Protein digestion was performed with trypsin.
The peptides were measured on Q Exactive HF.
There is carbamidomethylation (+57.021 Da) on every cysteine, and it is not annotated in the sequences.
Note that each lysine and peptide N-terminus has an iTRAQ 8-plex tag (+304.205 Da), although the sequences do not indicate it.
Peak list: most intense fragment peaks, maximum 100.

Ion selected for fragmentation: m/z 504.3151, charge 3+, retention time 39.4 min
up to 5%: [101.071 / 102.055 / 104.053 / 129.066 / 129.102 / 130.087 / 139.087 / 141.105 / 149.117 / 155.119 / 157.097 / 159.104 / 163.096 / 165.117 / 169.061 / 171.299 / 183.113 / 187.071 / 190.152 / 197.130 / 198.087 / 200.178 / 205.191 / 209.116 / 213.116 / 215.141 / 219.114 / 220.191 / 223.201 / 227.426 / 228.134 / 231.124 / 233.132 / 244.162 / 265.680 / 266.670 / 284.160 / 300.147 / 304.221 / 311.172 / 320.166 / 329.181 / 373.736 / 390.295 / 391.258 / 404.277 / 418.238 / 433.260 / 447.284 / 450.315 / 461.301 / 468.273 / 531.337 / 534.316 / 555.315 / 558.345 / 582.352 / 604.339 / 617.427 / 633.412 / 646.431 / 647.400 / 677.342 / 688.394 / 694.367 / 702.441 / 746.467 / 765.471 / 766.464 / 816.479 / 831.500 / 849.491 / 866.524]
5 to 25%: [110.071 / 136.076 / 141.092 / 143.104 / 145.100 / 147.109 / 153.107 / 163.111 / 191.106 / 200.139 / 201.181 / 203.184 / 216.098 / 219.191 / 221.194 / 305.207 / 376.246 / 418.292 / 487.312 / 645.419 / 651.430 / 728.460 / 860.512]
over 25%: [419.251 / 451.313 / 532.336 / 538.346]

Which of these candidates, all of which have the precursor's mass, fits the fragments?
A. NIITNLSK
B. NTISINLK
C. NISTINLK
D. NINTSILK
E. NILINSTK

A. Matched b and y ions: 10 for A, 2 for B, 3 for C, 3 for D and 5 for E.

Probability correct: 0.99
Explained peaks: 419.251 = b1, 532.336 = b2, 538.346 = y2, 451.313 = y1, 645.419 = b3, 216.098 = internal TN, 728.460 = b4-H2O, 860.512 = b5, 200.139 = internal NL-CO, 651.430 = y3, 866.524 = y5, 765.471 = y4, 391.258 = a1, 849.491 = y5-NH3, 746.467 = b4, 617.427 = a3, 228.134 = internal NL, 329.181 = internal ITN, 198.087 = internal TN-H2O